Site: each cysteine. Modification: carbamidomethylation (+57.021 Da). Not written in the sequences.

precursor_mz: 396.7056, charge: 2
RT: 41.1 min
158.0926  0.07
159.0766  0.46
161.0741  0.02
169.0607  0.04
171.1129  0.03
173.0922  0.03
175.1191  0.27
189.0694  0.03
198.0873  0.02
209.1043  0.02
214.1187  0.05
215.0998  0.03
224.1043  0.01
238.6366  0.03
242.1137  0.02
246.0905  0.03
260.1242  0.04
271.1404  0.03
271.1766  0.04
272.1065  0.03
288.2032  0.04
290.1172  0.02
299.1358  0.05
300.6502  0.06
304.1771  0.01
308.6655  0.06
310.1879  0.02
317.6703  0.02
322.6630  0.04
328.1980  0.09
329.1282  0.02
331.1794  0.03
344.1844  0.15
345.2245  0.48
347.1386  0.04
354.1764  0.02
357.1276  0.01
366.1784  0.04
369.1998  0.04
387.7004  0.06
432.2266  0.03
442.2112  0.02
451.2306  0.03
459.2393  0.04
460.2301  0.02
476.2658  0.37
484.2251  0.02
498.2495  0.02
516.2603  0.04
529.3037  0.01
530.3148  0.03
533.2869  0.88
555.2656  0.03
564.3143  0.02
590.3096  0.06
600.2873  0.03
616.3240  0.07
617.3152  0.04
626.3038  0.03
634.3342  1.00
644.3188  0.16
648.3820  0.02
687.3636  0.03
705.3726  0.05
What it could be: {"SATGMGIR": "almost certain"}
Molecular formula: C31H57N11O11S
Error: +0.8 ppm
Intensity explained: 82%
Source protein: Pyruvate carboxylase (pyc, Q5LU87)
Protein's organism: Ruegeria pomeroyi
Precursor neutral mass: 791.397 Da
Residues the ladder does not order: none
Labelled peaks:
m/z 634.33: y6
m/z 533.29: y5
m/z 345.22: y3
m/z 159.08: b2
m/z 476.27: y4
m/z 175.12: y1
m/z 344.18: y7-18^2+
m/z 328.20: y3-17
m/z 158.09: y1-17
m/z 616.32: y6-18
m/z 387.70: precursor-18^2+
m/z 308.67: y6-18^2+
m/z 299.14: b4-18
m/z 705.37: y7
m/z 459.24: y4-17
m/z 516.26: y5-17
m/z 260.12: b3
m/z 271.18: y2-17
m/z 288.20: y2
m/z 347.14: internal TGMG
m/z 687.36: y7-18
m/z 173.09: internal AT
m/z 246.09: internal GMG
m/z 272.11: internal TGM-18
m/z 171.11: internal GI
m/z 600.29: b7-18
m/z 189.07: internal GM
m/z 238.64: y4^2+
m/z 242.11: b3-18
m/z 317.67: y6^2+
m/z 161.07: internal GM-28
m/z 290.12: internal TGM

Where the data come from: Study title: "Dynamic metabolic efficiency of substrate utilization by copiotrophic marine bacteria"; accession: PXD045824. Species listed for the study: Alteromonas macleodii and Ruegeria pomeroyi DSS-3. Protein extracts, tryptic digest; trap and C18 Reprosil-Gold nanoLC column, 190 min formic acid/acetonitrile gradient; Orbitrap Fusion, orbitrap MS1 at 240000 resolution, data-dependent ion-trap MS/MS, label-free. Enzyme: trypsin. Data were collected on Orbitrap Fusion.